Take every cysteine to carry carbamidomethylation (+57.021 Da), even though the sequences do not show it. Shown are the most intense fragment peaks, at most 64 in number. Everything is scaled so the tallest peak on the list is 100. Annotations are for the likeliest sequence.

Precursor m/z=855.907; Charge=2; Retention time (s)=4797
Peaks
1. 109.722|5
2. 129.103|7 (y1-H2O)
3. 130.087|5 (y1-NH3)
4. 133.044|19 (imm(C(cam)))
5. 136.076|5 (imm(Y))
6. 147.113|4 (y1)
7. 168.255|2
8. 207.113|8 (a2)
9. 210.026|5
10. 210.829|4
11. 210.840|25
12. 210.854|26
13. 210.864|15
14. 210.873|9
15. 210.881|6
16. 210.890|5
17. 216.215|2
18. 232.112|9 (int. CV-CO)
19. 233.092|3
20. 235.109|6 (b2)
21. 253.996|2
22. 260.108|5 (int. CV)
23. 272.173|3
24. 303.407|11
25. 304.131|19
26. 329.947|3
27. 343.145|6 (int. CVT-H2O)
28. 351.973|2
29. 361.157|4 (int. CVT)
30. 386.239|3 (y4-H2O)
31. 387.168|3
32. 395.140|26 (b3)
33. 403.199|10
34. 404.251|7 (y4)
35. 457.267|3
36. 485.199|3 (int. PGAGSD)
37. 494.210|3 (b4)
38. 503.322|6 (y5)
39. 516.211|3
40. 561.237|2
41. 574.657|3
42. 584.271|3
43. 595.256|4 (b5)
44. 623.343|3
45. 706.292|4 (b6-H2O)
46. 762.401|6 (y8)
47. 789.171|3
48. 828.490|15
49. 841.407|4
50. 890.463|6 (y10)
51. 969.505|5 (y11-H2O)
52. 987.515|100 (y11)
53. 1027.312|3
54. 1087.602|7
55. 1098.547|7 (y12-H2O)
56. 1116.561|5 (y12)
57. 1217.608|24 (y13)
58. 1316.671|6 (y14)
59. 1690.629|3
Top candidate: AYCVTEPGAGSDVSGIK
Probability: 0.99
PTMs: only the fixed ones
Formula: C72H115N19O27S
Theoretical neutral mass: 1709.7931 Da
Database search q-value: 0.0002
Protein match: Medium-chain specific acyl-CoA dehydrogenase, mitochondrial (Mcad, Q9VSA3)
Location: 153-169
Taxon: Drosophila melanogaster
Order taken from the database: A1-Y2, G8-A9, G10-D12, S14-I16

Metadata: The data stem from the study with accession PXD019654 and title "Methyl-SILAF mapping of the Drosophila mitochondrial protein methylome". Sample from Drosophila melanogaster. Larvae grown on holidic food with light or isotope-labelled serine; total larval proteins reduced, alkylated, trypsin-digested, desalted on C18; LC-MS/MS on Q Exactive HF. Protein cleavage by trypsin. Fragmentation method: HCD.